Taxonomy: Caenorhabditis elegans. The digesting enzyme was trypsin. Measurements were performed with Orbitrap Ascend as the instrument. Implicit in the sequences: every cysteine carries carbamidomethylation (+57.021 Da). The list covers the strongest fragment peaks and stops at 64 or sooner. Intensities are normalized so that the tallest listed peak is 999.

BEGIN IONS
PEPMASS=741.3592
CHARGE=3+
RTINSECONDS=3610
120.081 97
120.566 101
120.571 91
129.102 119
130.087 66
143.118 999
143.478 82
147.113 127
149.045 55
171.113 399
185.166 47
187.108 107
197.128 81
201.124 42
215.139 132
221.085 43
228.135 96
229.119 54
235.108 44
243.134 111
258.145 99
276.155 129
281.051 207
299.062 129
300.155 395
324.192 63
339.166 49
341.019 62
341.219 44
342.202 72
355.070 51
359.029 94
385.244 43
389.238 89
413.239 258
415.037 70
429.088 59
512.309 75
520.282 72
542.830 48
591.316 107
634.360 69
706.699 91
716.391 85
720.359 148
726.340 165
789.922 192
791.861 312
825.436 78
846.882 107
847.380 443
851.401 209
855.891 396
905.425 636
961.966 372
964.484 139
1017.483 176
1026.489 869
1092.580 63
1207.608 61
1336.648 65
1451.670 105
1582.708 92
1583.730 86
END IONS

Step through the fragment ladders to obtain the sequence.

Given a precursor m/z of 741.3592 and a charge of 3+, the neutral mass equals 2221.056 Da.

The y ions, taken from the C-terminus, build up from water plus a proton (19.018):
y1 147.113: +128.095 = K
y2 276.155: +129.042 = E
y3 389.238: +113.083 = L/I
y4 520.282: +131.044 = M
y5 591.316: +71.034 = A
y6 720.359: +129.043 = E
y7 851.401: +131.042 = M
y8 964.484: +113.083 = L/I
y9 1092.580: +128.096 = K
y10 1207.608: +115.028 = D
y11 1336.648: +129.040 = E
y12 1451.670: +115.022 = D
y13 1582.708: +131.038 = M
Subtract the last y ion from the whole peptide (MH+): 639.36 = a gap (residues unknown)

b ladder (N-terminus first), start = proton (1.007):
b2 171.113: +170.106 = a gap that fits A + V, or G + L/I (order open)
b3 300.155: +129.042 = E
b4 413.239: +113.084 = L/I
b5 512.309: +99.070 = V

The complement of y 1582.708 lies 128.05 from b 512.309: Q

Together the steps give <170.106>ELVQMDEDKLMEAMLEK, with each open stretch written as its mass. Leu and Ile weigh the same, so both are written L.

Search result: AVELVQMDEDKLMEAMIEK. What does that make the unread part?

Gap 170.106 -> AV (170.106)
Total: 2221.068 Da calculated, 2221.056 Da from the precursor.

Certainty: 90%
Peak assignments:
129.102,y1-H2O
130.087,y1-NH3
143.118,a2
147.113,y1
171.113,b2
201.124,int(VE-CO)
215.139,int(EL-CO)
228.135,int(VQ)
229.119,int(VE)
243.134,int(EL)
258.145,y2-H2O
276.155,y2
300.155,b3
324.192,int(VEL-H2O)
341.219,int(LVQ)
342.202,int(VEL)
385.244,a4
389.238,y3
413.239,b4
512.309,b5
520.282,y4
591.316,y5
720.359,y6
726.340,y12++
791.861,y13++
846.882,y14-H2O++
847.380,y14-NH3++
851.401,y7
855.891,y14++
905.425,y15++
961.966,y16++
964.484,y8
1017.483,y17-H2O++
1026.489,y17++
1092.580,y9
1207.608,y10
1336.648,y11
1451.670,y12
1582.708,y13